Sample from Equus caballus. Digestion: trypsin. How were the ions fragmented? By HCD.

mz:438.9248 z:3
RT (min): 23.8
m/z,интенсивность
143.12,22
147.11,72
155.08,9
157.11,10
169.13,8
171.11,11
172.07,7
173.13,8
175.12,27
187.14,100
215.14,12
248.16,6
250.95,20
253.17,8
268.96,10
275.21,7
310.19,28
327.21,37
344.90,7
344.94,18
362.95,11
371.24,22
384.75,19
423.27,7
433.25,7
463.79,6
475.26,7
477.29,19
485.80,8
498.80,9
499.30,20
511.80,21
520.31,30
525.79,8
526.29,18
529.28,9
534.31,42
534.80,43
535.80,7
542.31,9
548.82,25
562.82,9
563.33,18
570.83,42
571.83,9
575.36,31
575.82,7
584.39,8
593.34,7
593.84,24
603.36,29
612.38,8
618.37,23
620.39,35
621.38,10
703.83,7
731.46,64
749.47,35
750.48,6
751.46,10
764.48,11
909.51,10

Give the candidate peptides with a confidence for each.
  TLRQIRQGNTK	99%

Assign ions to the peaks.
147.11 = y1 | 187.14 = a2 | 215.14 = b2 | 248.16 = y2 | 371.24 = b3 | 384.75 = b6++ | 433.25 = precursor-NH3+++ | 477.29 = b8++ | 499.30 = b4 | 525.79 = b9-NH3++ | 529.28 = y5-H2O | 534.31 = b9++ | 534.80 = b9++ M+1 | 542.31 = y9-NH3++ | 575.82 = b10-H2O++ | 584.39 = a5 | 612.38 = b5 | 750.48 = b6-H2O | 751.46 = b6-NH3

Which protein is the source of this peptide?
Ezrin (EZR, F7BPT4), residues 645 to 655; it is shared, with other genes numbering 2.